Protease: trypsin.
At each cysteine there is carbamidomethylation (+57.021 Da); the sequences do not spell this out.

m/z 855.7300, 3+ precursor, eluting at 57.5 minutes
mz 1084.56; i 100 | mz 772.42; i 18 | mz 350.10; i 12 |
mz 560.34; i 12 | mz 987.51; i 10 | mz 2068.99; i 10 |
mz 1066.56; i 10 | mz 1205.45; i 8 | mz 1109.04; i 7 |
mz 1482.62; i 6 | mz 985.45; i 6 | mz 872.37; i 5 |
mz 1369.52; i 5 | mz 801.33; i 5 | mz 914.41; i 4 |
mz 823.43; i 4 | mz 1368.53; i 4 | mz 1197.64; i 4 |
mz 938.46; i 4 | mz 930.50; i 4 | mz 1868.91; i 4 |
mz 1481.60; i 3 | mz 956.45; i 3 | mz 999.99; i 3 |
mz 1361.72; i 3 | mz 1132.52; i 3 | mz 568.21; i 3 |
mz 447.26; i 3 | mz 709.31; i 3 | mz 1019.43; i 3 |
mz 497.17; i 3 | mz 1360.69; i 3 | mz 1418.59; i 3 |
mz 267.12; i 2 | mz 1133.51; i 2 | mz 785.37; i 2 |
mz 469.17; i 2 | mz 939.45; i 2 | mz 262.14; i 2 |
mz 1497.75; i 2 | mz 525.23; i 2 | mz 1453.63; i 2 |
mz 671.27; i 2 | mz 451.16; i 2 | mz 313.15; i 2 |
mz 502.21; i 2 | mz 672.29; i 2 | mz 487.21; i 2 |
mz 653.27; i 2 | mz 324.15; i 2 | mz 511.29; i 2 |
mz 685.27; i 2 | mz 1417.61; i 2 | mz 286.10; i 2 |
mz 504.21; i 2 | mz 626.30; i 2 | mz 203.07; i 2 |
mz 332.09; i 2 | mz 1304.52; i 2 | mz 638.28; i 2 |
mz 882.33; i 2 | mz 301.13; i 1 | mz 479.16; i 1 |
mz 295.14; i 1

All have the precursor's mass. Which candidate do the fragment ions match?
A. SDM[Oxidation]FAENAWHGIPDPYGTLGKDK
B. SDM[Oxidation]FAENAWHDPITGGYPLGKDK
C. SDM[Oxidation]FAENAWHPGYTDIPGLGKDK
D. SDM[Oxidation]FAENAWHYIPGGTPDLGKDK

The answer is D. Totals of matched b and y ions: 13 for A, 13 for B, 13 for C and 20 for D.

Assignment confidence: 0.99
What each peak is: b(2) (203.07), y(2) (262.14), b(3)-CH4SO (286.10), internal HY (301.13), internal PGGT (313.15), internal WH (324.15), b(3)-H2O (332.09), b(3) (350.10), y(4) (447.26), a(4) (469.17), b(4)-H2O (479.16), internal WHY (487.21), b(4) (497.17), b(5)-CH4SO (504.21), internal PDLGK (511.29), internal PGGTPD (525.23), y(5) (560.34), b(5) (568.21), y(7) (772.42), b(8) (882.33), y(9) (930.50), y(10) (987.51), y(11)-H2O (1066.56), y(11) (1084.56), y(12) (1197.64), b(10) (1205.45), b(11)-CH4SO (1304.52), y(13) (1360.69), b(11) (1368.53), b(11) 13C (1369.52), b(12)-CH4SO (1417.61), a(12) (1453.63), b(12) (1481.60), y(14) (1497.75), y(17) (1868.91), y(19) (2068.99)